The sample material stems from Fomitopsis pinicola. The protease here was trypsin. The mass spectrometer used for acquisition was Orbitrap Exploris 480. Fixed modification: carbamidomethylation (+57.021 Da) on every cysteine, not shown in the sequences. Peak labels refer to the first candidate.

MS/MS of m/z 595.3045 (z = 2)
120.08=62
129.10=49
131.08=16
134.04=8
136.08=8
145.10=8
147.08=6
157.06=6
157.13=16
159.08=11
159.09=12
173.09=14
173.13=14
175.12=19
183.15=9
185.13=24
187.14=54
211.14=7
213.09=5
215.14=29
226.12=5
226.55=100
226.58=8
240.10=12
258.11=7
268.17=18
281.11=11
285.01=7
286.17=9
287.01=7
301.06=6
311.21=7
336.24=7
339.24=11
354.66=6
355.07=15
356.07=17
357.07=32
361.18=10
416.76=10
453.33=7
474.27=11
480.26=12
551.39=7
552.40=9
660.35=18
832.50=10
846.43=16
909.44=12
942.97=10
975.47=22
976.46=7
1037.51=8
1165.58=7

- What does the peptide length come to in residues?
  9 residues in total.

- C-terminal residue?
  Residue: arginine (R).

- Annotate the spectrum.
  159.09 is imm(W) | 175.12 is y1 | 187.14 is a2 | 215.14 is b2 | 361.18 is y3 | 474.27 is y4 | 660.35 is y5 | 846.43 is y6 | 975.47 is y7

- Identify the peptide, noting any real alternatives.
  TLEWWIADR
Conf.: 99%
Other possibilities: none found

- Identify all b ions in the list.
  b2.

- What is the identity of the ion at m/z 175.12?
  Ion y1 is the peak at m/z 175.12: the last residue (R), charge 1+.

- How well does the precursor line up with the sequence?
  The error is +1.4 ppm relative to the theoretical m/z of 595.3037.

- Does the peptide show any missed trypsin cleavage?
  Zero missed sites.